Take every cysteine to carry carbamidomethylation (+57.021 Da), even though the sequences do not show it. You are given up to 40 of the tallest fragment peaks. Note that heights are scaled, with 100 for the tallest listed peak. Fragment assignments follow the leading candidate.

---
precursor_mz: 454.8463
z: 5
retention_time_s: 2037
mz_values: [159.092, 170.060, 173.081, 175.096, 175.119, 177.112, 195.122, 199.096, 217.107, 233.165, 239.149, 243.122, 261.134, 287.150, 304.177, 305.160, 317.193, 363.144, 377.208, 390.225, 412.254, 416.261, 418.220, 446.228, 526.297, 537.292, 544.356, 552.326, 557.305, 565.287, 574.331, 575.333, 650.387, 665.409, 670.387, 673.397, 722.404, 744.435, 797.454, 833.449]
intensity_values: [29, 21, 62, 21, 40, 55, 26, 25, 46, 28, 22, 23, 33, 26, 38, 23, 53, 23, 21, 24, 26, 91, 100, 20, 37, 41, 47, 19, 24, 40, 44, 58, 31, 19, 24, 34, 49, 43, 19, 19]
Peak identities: 175.119 y(1) +R, 317.193 y(3) +AA, 416.261 y(4) +V, 544.356 y(5) +K, 673.397 y(6) +E, 744.435 y(7) +A, 526.297 y(14)^3, 304.177 b(2) +RF, 418.220 b(3) +N, 565.287 b(4) +F, 287.150 b(2)-NH3, 390.225 a(3), 537.292 a(4)
Proposed sequence: RFNFETGRIELYAEKVAAR [firm, 99%]
Mods: none
Chemical formula: C102H160N30O29
Calculated monoisotopic mass: 2269.1967 Da
Error: -0.7 ppm
Cleavages seen: 10 of 18
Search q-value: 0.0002
Measured neutral mass: 2269.195 Da
Residues the ladder does not order: R1-F2, T6-Y12

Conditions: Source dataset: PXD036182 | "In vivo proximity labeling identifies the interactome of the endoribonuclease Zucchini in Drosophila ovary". Sample source (organism): Drosophila melanogaster. The sample: material: ovary; extract: streptavidin-enriched biotinylated peptides. Proteolysis was carried out with trypsin. Note that the data were acquired on Orbitrap Eclipse with HCD fragmentation.